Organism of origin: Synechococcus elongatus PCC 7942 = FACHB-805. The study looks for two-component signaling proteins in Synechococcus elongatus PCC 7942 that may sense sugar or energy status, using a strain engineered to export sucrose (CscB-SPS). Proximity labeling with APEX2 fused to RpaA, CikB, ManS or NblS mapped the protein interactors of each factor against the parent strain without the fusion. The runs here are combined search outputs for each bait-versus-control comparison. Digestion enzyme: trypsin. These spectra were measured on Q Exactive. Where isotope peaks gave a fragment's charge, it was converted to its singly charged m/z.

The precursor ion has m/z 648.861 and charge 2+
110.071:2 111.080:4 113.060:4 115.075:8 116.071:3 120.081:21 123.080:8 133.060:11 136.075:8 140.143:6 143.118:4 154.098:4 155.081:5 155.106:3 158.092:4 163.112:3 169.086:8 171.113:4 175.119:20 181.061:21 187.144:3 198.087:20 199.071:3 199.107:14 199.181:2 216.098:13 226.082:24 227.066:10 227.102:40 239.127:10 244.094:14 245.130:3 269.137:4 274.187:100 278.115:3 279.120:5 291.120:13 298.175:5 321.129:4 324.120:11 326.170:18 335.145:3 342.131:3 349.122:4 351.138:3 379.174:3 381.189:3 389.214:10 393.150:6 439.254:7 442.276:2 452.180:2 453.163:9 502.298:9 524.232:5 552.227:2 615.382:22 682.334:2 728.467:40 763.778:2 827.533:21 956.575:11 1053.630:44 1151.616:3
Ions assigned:
175.119 → y1 +R
274.187 → y2 +V
389.214 → y3 +D
502.298 → y4 +I
615.382 → y5 +L
728.467 → y6 +L
827.533 → y7 +V
956.575 → y8 +E
1053.630 → y9 +P
244.094 → b2 +QD
682.334 → b6
158.092 → y1-NH3
226.082 → b2-H2O
227.066 → b2-NH3
324.120 → b3-NH3
452.180 → b4-H2O
453.163 → b4-NH3
552.227 → b5-NH3
216.098 → a2
199.107 → PE-CO internal
227.102 → PE internal
326.170 → PEV internal
342.131 → DPE internal
439.254 → PEVL internal
Best candidate: QDPEVLLIDVR (99%)
Mods: none
Molecular formula: C57H97N15O19
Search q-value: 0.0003